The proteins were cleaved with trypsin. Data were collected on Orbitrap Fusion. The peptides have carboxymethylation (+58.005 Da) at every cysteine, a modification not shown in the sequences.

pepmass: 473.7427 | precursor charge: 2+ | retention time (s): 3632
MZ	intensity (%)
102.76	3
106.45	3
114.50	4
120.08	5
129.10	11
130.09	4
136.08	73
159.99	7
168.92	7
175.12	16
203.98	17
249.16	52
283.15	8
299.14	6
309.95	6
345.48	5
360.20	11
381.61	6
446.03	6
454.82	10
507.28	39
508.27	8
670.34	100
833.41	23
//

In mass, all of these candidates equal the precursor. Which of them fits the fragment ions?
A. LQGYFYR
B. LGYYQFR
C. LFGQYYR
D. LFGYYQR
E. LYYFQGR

Answer: E
Matched b and y ions per candidate: 2 for A, 2 for B, 2 for C, 2 for D and 5 for E.

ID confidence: confident, 99%
Fragment ions: imm F at 120.08 | imm Y at 136.08 | y1+ at 175.12 | a2+ at 249.16 | y3+ at 360.20 | y4+ at 507.28 | y5+ at 670.34 | y6+ at 833.41